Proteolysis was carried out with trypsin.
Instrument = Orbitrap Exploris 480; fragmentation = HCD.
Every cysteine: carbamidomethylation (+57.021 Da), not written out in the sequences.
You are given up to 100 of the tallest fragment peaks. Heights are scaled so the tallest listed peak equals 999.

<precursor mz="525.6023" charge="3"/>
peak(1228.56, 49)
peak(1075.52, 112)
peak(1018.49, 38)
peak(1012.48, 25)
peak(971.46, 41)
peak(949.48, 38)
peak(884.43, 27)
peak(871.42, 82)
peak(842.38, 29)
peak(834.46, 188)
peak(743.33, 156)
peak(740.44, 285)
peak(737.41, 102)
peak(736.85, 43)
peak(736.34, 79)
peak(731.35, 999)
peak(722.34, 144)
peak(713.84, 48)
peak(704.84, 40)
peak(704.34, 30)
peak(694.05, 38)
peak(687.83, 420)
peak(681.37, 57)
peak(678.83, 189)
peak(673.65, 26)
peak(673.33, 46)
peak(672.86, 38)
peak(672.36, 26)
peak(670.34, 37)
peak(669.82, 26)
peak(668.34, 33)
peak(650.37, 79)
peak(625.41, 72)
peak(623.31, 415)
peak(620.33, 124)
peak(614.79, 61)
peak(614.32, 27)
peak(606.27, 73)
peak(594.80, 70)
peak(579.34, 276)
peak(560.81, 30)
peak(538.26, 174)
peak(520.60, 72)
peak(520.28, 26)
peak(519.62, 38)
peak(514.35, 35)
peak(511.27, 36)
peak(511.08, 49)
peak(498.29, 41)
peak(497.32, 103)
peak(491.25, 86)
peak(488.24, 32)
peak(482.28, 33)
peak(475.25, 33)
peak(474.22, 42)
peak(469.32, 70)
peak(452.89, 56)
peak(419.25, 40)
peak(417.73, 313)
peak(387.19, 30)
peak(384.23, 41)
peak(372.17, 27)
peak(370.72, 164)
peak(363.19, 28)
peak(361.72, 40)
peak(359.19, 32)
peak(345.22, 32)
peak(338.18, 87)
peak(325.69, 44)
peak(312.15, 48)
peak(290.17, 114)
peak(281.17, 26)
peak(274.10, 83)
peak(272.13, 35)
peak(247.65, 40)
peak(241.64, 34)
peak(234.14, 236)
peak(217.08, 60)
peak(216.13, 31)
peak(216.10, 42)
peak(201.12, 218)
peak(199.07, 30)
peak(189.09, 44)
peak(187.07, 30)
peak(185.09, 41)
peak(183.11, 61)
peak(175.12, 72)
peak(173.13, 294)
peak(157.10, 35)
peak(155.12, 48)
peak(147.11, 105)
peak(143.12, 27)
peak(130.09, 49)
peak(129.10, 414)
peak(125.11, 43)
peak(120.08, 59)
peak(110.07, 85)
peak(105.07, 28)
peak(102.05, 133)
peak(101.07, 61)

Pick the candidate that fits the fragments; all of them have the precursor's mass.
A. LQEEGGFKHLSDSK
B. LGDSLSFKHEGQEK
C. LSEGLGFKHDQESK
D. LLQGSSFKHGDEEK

Option C. In terms of matched b and y ions, the counts are 3 for A, 2 for B, 17 for C and 2 for D.

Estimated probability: 90%
Marked peaks:
101.07 imm. Q
102.05 imm. E
110.07 imm. H
120.08 imm. F
129.10 y1-H2O
130.09 y1-NH3
147.11 y1
173.13 a2
183.11 b2-H2O
187.07 internal EG
189.09 internal SE-CO
199.07 internal SE-H2O
201.12 b2
216.13 y2-H2O
217.08 internal SE
234.14 y2
274.10 internal SEG
312.15 b3-H2O
359.19 a4
363.19 y3
372.17 y6++
387.19 b4
474.22 y4-NH3
491.25 y4
538.26 y9++
594.80 y10++
606.27 y5
623.31 y11++
678.83 y12-H2O++
687.83 y12++
722.34 y13-H2O++
731.35 y13++
743.33 y6
871.42 y7
1018.49 y8
1075.52 y9
Apparently also in the isolation window: RGVAIKDPSAPHGLR, 3+, precursor 525.31. Ions: y1 175.12, y3 345.22, b4 384.23, y4 482.28, b5 497.32, y5 579.34, b6 625.41, y6 650.37, y7 737.41, b7 740.44, y8 834.46, y9 949.48